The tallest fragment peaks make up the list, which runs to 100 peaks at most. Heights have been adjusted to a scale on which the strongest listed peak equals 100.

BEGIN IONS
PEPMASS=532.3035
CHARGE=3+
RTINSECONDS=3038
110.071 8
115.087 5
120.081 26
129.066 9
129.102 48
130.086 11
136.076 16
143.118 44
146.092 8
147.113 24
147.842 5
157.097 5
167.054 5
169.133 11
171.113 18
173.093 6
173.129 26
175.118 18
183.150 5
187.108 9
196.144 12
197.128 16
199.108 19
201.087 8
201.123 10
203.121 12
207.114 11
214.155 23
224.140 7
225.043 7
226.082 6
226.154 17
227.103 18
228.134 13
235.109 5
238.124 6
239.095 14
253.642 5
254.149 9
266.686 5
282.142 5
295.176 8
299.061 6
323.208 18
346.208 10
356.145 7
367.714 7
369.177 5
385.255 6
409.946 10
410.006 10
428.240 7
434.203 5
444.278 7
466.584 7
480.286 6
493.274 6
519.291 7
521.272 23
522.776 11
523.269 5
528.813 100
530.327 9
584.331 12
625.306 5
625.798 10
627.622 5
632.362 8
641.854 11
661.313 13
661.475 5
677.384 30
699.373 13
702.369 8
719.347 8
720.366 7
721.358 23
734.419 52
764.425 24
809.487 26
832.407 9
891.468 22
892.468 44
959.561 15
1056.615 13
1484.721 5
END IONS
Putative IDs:
1) QIAPEPPKPYSLVR 90%
Monoisotopic mass: 1593.8879 Da
Mass error: +0.5 ppm
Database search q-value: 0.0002
Species: Mus musculus
Observed mass: 1593.889 Da
Peak labels:
175.12,y1
734.42,y6
367.71,y6^2
959.56,y8
480.29,y8^2
1056.62,y9
528.81,y9^2
641.85,y11^2
428.24,y11^3
677.38,y12^2
584.33,y10-H2O^2
224.14,b2-H2O
295.18,b3-H2O
521.27,b5-H2O
214.16,a2
323.21,internal PPK
136.08,Y immonium

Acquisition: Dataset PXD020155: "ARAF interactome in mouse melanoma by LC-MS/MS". The sample derives from Mus musculus. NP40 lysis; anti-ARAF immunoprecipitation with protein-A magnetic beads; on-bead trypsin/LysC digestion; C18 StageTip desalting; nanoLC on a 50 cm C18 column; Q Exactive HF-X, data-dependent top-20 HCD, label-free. Recorded for this sample: strain: NRAS-mutated mouse melanoma cells; material: cultured melanoma cells; medium: HAM F-12 with 10% fetal bovine serum; extract: anti-ARAF immunoprecipitation, on-bead tryptic digest. Digested with trypsin. The mass spectrometer used was Q Exactive HF-X, with HCD as the fragmentation method.